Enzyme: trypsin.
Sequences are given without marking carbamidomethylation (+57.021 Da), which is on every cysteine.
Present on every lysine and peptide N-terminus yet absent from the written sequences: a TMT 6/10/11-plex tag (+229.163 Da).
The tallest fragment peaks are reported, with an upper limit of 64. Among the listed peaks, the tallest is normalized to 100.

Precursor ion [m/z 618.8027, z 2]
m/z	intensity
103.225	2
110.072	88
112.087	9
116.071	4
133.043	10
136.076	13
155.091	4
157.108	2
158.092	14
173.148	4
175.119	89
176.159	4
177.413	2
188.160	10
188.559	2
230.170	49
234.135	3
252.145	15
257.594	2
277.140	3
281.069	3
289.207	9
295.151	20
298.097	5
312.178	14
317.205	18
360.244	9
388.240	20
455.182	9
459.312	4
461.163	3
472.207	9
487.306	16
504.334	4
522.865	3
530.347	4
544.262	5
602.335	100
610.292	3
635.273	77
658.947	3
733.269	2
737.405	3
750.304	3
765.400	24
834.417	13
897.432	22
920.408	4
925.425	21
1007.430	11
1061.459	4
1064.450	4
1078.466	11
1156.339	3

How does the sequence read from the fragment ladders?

The precursor has m/z 618.8027 and charge 2+, which gives a neutral mass of 1235.591 Da.

y ions: C-terminus first, starting mass water plus a proton (19.018):
y1 175.119: +156.101 = R
y2 312.178: +137.059 = H
y3 472.207: +160.029 = C(+57.02)
y4 635.273: +163.066 = Y
y5 750.304: +115.031 = D
y7 920.408: +170.104 = a gap that could be A + V, or G + L/I
Step from the last y ion to MH+: 316.19 = S with the terminal +229.16

b ions, from the N-terminus, starting at a proton (1.007):
b1 317.205: +316.198 = S with the terminal +229.16
b2 388.240: +71.035 = A
b3 487.306: +99.066 = V
b4 602.335: +115.029 = D
b5 765.400: +163.065 = Y
b6 925.425: +160.025 = C(+57.02)
Going from the last b ion to the whole peptide (MH+ minus water): 293.16 = a gap that could be H + R

Match: SAVDYCHR, calculated mass 1235.592 Da.

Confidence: secure, 99%
Peaks accounted for: {"y1": 175.119, "y2": 312.178, "y3": 472.207, "y4": 635.273, "y5": 750.304, "y7": 920.408, "b1": 317.205, "b2": 388.240, "b3": 487.306, "b4": 602.335, "b5": 765.400, "b6": 925.425, "y1-H2O": 157.108, "y1-NH3": 158.092, "y2-NH3": 295.151, "y3-NH3": 455.182, "y5-NH3": 733.269, "a1": 289.207, "a2": 360.244, "a3": 459.312, "a5": 737.405, "a6": 897.432, "p-NH3 2+": 610.292, "int(CH)": 298.097, "int(YCH)": 461.163, "imm H": 110.072, "imm R-NH3": 112.087, "imm C(cam)": 133.043, "imm Y": 136.076, "tag ion": 230.170}